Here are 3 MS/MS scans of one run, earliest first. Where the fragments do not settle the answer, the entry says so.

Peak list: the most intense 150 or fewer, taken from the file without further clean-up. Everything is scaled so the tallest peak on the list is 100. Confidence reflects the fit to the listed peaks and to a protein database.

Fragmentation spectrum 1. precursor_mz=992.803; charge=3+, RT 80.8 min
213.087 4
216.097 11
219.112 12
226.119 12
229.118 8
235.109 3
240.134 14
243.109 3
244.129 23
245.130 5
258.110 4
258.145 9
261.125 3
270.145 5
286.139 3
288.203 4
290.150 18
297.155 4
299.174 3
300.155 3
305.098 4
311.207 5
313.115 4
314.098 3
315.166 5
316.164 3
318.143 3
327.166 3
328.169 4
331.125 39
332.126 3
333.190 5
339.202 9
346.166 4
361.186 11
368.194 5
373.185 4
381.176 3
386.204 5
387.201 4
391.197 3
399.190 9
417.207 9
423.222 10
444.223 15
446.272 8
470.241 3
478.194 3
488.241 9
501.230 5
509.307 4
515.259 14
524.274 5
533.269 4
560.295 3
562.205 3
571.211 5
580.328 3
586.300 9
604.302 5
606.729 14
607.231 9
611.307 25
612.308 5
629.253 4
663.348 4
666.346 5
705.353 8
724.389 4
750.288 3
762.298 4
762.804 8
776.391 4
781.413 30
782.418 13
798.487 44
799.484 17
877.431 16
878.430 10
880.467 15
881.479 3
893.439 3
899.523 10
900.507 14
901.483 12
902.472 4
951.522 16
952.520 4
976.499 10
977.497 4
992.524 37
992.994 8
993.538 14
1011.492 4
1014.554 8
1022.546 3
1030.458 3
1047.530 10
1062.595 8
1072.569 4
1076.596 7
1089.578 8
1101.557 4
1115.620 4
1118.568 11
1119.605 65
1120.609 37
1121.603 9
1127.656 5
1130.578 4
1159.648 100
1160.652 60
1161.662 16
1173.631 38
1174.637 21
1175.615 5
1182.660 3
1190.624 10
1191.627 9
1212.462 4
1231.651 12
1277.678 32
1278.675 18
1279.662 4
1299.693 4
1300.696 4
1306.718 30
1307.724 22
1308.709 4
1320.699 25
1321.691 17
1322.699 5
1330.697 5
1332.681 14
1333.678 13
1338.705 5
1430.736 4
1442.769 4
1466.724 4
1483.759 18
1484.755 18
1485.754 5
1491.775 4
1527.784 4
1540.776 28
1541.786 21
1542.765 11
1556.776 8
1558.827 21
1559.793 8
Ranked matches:
* TAATSDEM[Oxidation]VTLMNQGGFDLVTASGDASLR as its M+2 isotope (tentative, 40%)
* TAATSDEMVTLM[Oxidation]NQGGFDLVTASGDASLR as its M+2 isotope (speculative, 30%)
* none of these (speculative, 30%)
Peak identities, taking the likeliest candidate: b3-H2O = 226.12; b3 = 244.13; b3 iso1 = 245.13; y2 = 288.20; b4-H2O = 327.17; y4 = 446.27; y7 = 705.35; y8 = 776.39; y9 = 877.43; y9 iso1 = 878.43; y10 = 976.50; y10 iso1 = 977.50; y11-NH3 = 1072.57; y11 = 1089.58

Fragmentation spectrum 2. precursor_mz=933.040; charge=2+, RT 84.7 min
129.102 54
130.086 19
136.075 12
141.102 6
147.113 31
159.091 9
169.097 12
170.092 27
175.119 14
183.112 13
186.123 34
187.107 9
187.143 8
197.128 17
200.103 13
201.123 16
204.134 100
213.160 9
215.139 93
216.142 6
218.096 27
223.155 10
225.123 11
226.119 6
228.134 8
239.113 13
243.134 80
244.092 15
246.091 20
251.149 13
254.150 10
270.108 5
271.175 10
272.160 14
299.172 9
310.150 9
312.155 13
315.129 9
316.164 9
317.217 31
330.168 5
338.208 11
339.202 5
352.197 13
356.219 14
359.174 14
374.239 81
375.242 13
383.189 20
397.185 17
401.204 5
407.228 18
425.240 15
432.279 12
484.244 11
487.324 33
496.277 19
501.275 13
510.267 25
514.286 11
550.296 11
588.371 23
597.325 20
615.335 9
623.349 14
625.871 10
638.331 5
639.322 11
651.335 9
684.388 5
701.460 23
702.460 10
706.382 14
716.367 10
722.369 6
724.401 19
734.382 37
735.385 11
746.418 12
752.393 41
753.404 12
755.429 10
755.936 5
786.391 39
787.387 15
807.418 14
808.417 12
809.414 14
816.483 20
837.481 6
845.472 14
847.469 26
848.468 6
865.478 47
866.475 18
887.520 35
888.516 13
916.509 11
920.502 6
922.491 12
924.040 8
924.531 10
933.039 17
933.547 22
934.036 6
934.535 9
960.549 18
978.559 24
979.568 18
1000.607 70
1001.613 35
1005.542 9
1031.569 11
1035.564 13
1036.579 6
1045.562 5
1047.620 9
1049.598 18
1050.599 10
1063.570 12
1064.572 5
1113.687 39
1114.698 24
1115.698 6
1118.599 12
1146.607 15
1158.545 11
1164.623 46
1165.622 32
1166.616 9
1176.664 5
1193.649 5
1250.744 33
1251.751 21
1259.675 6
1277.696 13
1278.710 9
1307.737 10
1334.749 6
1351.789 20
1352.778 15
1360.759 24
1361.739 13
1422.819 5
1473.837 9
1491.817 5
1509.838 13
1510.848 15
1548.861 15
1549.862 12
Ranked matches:
* E[Methyl]VISATHILADLTLGLGK (good, 90%)
PTMs: methylation on E1; Bonds covered: 16 of 17
Peak identities: y1-H2O = 129.10; y1-NH3 = 130.09; y1 = 147.11; IS-H2O internal = 183.11; y2-H2O = 186.12; y2-NH3 = 187.11; IS internal = 201.12; y2 = 204.13; VI internal = 213.16; a2 = 215.14; a2 iso1 = 216.14; HI-CO internal = 223.16; b2-H2O = 225.12; GLG internal = 228.13; TH internal = 239.11; b2 = 243.13; HI internal = 251.15; ISA-H2O internal = 254.15; ISA internal = 272.16; ATH internal = 310.15; DLT-H2O internal = 312.16; y3 = 317.22; DLT internal = 330.17; b3-H2O = 338.21; THI internal = 352.20; b3 = 356.22; y4 = 374.24; y4 iso1 = 375.24; SATH internal = 397.19; ADLT internal = 401.20; b4-H2O = 425.24; y5 = 487.32; b5-H2O = 496.28; b5 = 514.29; y6 = 588.37; b6-H2O = 597.33; b6 = 615.34; y12 2+ = 625.87; y7 = 701.46; y7 iso1 = 702.46; a7 = 724.40; b7-H2O = 734.38; b7-H2O iso1 = 735.39; b14 2+ = 746.42; b7 = 752.39; y15 2+ = 755.43; y15 2+ iso1 = 755.94; y8 = 816.48; a8 = 837.48; b8-H2O = 847.47; b8-H2O iso1 = 848.47; b8 = 865.48; b8 iso1 = 866.48; y9 = 887.52; y9 iso1 = 888.52; precursor-H2O 2+ = 924.04; precursor 2+ = 933.04; precursor 2+ iso1 = 933.55; b9-H2O = 960.55; b9 = 978.56; b9 iso1 = 979.57; y10 = 1000.61; y10 iso1 = 1001.61; b10 = 1049.60; b10 iso1 = 1050.60; y11 = 1113.69; y11 iso1 = 1114.70; y11 iso2 = 1115.70; b11-H2O = 1146.61; b11 = 1164.62; b11 iso1 = 1165.62; b11 iso2 = 1166.62; y12 = 1250.74; y12 iso1 = 1251.75; b12 = 1277.70; y13 = 1351.79; y14 = 1422.82; b14-H2O = 1473.84; b15 = 1548.86; b15 iso1 = 1549.86

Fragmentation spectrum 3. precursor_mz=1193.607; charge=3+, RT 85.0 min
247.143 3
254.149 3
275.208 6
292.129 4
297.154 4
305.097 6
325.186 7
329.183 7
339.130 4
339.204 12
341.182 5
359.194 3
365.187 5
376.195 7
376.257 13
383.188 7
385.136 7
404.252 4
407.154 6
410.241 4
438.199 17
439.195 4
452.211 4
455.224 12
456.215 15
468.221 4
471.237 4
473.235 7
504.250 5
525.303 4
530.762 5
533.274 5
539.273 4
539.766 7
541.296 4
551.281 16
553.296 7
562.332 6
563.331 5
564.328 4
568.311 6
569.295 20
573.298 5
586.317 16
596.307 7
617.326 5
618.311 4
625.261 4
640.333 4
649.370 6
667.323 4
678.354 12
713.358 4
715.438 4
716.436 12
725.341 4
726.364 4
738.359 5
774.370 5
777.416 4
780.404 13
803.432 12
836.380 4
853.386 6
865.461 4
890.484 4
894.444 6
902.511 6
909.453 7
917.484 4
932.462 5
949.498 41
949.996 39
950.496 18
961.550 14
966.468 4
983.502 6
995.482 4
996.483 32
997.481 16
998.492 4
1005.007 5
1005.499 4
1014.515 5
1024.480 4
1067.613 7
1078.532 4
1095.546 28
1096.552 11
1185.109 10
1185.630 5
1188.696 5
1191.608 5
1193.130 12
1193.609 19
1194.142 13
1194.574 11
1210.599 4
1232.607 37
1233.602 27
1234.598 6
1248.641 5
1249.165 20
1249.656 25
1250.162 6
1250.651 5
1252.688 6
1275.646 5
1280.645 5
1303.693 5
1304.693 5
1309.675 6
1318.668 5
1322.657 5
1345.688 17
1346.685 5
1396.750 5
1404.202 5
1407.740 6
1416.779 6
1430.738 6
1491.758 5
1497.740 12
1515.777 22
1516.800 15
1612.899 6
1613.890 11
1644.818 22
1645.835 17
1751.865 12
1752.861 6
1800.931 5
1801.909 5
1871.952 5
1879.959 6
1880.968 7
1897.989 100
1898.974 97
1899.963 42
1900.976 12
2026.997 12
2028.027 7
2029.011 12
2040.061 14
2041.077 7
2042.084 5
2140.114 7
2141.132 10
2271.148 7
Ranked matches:
* GTVTNIADYGAFVELEPGVEGLIHVSEMSWTKK as its M+1 isotope (firm, 99%)
PTMs: none; Bonds covered: 19 of 32
Peak identities: FV internal = 247.14; PGV internal = 254.15; y2 = 275.21; YGA internal = 292.13; y5 2+ = 325.19; TNI internal = 329.18; b4-H2O = 341.18; b4 = 359.19; y3 = 376.26; ADYG internal = 407.15; YGAF internal = 439.20; y7 2+ = 455.22; b5-NH3 = 456.22; b5 = 473.24; y9-H2O 2+ = 539.27; y9-NH3 2+ = 539.77; PGVEGL internal = 553.30; y4 = 562.33; y4 iso1 = 563.33; b6-H2O = 568.31; b6-NH3 = 569.30; b6 = 586.32; b7-NH3 = 640.33; y5 = 649.37; y6 = 780.40; y7 = 909.45; y17 2+ = 949.50; y17 2+ iso1 = 950.00; y17 2+ iso2 = 950.50; y8 = 996.48; y8 iso1 = 997.48; y8 iso2 = 998.49; y18-H2O 2+ = 1005.01; y9-NH3 = 1078.53; y9 = 1095.55; y9 iso1 = 1096.55; y10 = 1232.61; y10 iso1 = 1233.60; y10 iso2 = 1234.60; y22-H2O 2+ = 1249.17; y22-H2O 2+ iso1 = 1249.66; y22-H2O 2+ iso2 = 1250.16; y11 = 1345.69; y11 iso1 = 1346.69; y13 = 1515.78; y14 = 1644.82; y14 iso1 = 1645.84; y32-H2O 2+ = 1751.87; y16 = 1800.93; y17-H2O = 1879.96; y17-H2O iso1 = 1880.97; y17 = 1897.99; y18 = 2027.00; y19 = 2140.11; y19 iso1 = 2141.13

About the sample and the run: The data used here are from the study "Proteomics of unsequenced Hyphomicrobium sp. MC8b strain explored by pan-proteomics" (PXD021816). Sample: Hyphomicrobium sp. MC8b. Cell pellets lysed in LDS buffer with bead beating; short SDS-PAGE, single gel band in-gel trypsin digestion; nanoLC C18 90-min gradient on Q Exactive HF, Top20 data-dependent HCD, label-free quantification. Sample conditions: strain: MC8b; material: cells; medium: mineral minimal medium; time: exponential phase; genome: PRJEB40967. Protein digestion was performed with trypsin. Data acquired on Q Exactive HF.